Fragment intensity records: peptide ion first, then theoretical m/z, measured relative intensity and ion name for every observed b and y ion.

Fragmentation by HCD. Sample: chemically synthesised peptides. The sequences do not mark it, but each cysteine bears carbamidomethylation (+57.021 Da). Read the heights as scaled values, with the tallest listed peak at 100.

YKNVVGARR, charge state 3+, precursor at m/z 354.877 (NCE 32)
136.074 (100) Y immonium; 386.233 (65) y7(2+); 175.119 (39) y1; 450.280 (38) y8(2+)
459.279 (17) y4; 279.677 (13) y5(2+); 329.211 (13) y6(2+); 558.347 (13) y5
657.415 (4) y6; 230.143 (3) y4(2+); 771.458 (3) y7

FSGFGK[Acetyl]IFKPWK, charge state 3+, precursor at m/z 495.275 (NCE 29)
668.874 (100) y11(2+); 625.358 (78) y10(2+); 430.245 (42) y3; 523.313 (35) y8(2+)
818.492 (28) y6; 705.408 (23) y5; 596.847 (19) y9(2+); 1045.619 (15) y8
147.113 (14) y1; 235.108 (14) b2; 558.340 (12) y4; 494.803 (9) y7(2+)
333.192 (6) y2; 988.598 (5) y7; 779.409 (3) b7; 292.129 (2) b3

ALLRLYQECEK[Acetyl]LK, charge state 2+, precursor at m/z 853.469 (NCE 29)
1446.741 (100) b11; 1276.635 (85) b10; 147.113 (79) y1; 260.197 (75) y2
987.562 (66) b8; 1559.825 (60) b12; 430.302 (59) y3; 858.520 (49) b7
723.874 (44) b11(2+); 730.461 (37) b6; 719.376 (36) y5; 976.477 (27) y7
454.314 (25) b4; 761.408 (25) y11(2+); 848.418 (15) y6; 1252.624 (15) y9
780.416 (14) b12(2+); 1139.540 (13) y8; 1147.593 (12) b9; 567.398 (11) b5
559.345 (9) y4; 185.128 (8) b2; 574.300 (8) b9(2+); 704.866 (8) y10(2+)